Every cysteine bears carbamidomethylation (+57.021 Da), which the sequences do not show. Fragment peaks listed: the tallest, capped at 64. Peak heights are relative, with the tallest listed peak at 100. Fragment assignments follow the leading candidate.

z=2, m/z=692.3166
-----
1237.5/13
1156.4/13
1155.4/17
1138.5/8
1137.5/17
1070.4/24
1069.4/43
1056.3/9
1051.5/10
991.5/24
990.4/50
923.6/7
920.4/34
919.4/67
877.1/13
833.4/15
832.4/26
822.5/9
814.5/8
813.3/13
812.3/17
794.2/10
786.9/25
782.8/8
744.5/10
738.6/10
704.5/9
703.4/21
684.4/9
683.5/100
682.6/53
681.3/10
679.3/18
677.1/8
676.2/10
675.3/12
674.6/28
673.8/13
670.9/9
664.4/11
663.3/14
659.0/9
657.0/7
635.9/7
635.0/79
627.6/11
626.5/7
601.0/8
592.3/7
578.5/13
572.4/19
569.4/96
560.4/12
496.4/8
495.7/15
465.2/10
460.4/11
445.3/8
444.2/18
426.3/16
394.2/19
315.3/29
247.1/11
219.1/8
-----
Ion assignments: y3 315.3, y4 444.2, y5 572.4, y6 703.4, y7 832.4, y8 919.4, y8(2+) 460.4, y9 990.4, y10 1137.5, y10(2+) 569.4, y11(2+) 635.0, b2 247.1, b3 394.2, b4 465.2, b6 681.3, b7 812.3, b9 1069.4, b11 1237.5, b6-18 663.3, b9-18 1051.5, a2 219.1, parent-18(2+) 683.5, y6 13C 704.5, y7 13C 833.4, y8 13C 920.4, y9 13C 991.5, b9 13C 1070.4
Call: DMFASEMKEPAK [high, 99%]
Monoisotopic mass: 1382.6210 Da
Explained intensity: 63%
Observed mass: 1382.619 Da
Residues the ladder does not order: P10-A11

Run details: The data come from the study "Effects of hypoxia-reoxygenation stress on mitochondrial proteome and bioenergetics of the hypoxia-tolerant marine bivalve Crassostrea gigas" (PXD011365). Sample species: Magallana gigas. Conditions of this sample: material: gill mitochondria; extract: phosphoprotein-enriched mitochondrial proteins. Cleavage enzyme: trypsin. Fragment tolerance: 0.5 m/z.